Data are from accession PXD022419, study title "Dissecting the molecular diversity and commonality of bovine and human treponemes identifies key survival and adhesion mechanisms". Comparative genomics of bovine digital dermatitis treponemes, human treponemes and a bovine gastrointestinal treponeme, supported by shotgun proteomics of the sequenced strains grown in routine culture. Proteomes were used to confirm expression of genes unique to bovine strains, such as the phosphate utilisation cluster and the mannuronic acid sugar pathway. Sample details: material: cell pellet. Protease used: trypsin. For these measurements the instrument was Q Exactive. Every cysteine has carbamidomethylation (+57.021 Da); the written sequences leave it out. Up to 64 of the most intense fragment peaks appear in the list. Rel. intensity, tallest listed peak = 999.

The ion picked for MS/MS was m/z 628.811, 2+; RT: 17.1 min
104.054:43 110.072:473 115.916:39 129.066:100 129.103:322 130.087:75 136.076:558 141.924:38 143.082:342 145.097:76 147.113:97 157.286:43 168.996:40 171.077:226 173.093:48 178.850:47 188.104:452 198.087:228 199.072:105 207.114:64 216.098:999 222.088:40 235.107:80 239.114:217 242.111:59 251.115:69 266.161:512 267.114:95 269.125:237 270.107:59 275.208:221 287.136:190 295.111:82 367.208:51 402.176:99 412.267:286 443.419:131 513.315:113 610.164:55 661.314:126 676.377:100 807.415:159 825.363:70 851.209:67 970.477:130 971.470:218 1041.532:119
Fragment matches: 147.113: y_1 +K | 275.208: y_2 +K | 412.267: y_3 +H | 513.315: y_4 +T | 676.377: y_5 +Y | 807.415: y_6 +M | 970.477: y_7 +Y | 1041.532: y_8 +A | 216.098: b_2 +NT | 287.136: b_3 +A | 129.103: y_1-H2O | 130.087: y_1-NH3 | 198.087: b_2-H2O | 199.072: b_2-NH3 | 269.125: b_3-H2O | 270.107: b_3-NH3 | 188.104: a_2 | 145.097: int TA-CO | 173.093: int TA | 207.114: int AY-CO | 235.107: int AY | 239.114: int TH | 266.161: int HK | 267.114: int YM-CO | 295.111: int YM | 367.208: int THK | 402.176: int YTH | 104.054: imm M | 110.072: imm H | 136.076: imm Y
Best match: NTAYMYTHKK
Reliability: 99%
Mods: none
Elemental formula: C56H85N15O16S
Explained intensity: 79%
Bonds covered: 8 of 9
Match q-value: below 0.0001
Protein: Oxidoreductase, short chain dehydrogenase/reductase family protein (FUT82_04375, A0A0B7GW07)
Protein positions: 169-178
Precursor neutral mass: 1255.607 Da
Order not fixed by the main ion series: N1-T2